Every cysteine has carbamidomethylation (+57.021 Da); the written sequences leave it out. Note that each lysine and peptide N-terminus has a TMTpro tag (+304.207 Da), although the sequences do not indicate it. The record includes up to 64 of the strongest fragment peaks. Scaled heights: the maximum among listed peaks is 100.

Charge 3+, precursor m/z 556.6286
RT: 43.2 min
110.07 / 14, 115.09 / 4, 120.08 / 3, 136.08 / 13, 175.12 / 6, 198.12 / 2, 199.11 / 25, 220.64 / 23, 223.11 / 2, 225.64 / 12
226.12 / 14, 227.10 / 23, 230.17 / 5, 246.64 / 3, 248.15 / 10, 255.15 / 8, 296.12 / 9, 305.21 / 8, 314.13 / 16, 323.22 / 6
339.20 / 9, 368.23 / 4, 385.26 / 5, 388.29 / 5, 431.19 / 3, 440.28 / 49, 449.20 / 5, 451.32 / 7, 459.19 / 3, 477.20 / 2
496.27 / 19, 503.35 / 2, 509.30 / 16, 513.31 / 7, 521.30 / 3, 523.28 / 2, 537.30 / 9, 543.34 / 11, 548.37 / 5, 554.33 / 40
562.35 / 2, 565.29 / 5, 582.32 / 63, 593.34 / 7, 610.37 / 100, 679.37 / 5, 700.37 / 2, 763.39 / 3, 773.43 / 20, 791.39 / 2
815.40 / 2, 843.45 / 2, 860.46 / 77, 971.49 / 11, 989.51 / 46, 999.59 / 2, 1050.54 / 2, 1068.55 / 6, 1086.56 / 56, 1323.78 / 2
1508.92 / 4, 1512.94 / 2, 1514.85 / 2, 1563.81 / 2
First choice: NYPESYPQLPR, 99%
Monoisotopic mass: 1666.8640 Da; Bonds covered: 8 of 10; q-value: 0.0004; Protein match: Protein SCAI (Scai, A0A8I6GB80); Measured neutral mass: 1666.864 Da; Stretches of unproven order: N1-Y2, L9-P10
Fragment matches: 610.37 y5; 860.46 y7; 582.32 b2; 1086.56 y9; 989.51 y8; 554.33 a2; 199.11 internal PE-CO; 227.10 internal PE; 773.43 y6; 314.13 internal PES; 226.12 internal PQ; 136.08 immonium Y; 971.49 y8-H2O; 339.20 internal PQL; 296.12 internal PES-H2O; 305.21 whole tag; 255.15 y2-NH3; 593.34 y5-NH3; 513.31 y4; 175.12 y1; 1068.55 y9-H2O; 565.29 b2-NH3; 679.37 b3; 385.26 y3; 368.23 y3-NH3; 477.20 internal YPES; 791.39 b4-NH3; 198.12 internal PQ-CO

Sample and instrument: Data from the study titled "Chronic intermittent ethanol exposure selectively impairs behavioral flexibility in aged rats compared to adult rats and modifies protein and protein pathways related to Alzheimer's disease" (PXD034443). The sample material stems from Rattus norvegicus. Digestion was done with trypsin. Instrument = Q Exactive HF.